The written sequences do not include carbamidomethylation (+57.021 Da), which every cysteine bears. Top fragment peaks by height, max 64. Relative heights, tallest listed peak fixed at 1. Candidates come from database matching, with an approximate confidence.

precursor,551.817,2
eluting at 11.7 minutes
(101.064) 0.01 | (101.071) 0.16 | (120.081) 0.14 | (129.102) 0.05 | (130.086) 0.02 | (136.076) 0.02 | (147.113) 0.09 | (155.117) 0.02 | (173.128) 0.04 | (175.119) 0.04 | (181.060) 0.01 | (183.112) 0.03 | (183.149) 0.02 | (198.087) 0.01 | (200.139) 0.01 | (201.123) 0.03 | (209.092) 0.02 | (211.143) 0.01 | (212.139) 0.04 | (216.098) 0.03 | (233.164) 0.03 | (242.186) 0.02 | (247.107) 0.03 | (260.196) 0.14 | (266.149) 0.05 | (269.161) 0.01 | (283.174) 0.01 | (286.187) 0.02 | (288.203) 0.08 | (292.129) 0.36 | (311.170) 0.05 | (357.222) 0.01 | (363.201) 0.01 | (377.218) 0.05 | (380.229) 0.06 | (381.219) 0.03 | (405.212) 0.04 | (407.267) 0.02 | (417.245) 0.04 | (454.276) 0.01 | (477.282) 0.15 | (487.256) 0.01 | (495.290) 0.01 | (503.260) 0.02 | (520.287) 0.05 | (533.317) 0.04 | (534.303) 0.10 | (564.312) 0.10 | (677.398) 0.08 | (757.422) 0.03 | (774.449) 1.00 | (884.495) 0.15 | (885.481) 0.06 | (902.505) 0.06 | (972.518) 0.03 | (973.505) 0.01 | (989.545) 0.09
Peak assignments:
101.071	immonium Q
120.081	immonium F
173.128	a2
175.119	y1
183.112	b2-H2O
183.149	PL-CO internal
198.087	SQ-H2O internal
201.123	b2
211.143	PL internal
216.098	SQ internal
288.203	y2
311.170	b3-H2O
417.245	y3
487.256	PLFE internal
564.312	y4
677.398	y5
757.422	y6-NH3
774.449	y6
884.495	y7-H2O
885.481	y7-NH3
902.505	y7
972.518	y8-NH3
989.545	y8
Proposed peptide: LSQPLFELR
Conf.: 0.99
Mods: none
Theoretical neutral mass: 1101.6182 Da
Bonds covered: 8 of 8
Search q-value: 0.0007

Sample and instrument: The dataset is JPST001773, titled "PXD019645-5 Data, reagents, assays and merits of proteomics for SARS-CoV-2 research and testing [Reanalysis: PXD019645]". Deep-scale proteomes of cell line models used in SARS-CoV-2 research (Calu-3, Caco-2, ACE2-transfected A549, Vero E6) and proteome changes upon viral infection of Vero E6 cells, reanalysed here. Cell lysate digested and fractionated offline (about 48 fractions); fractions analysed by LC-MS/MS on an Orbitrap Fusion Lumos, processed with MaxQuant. The peptides result from digestion with trypsin. The mass spectrometer was Orbitrap Fusion Lumos.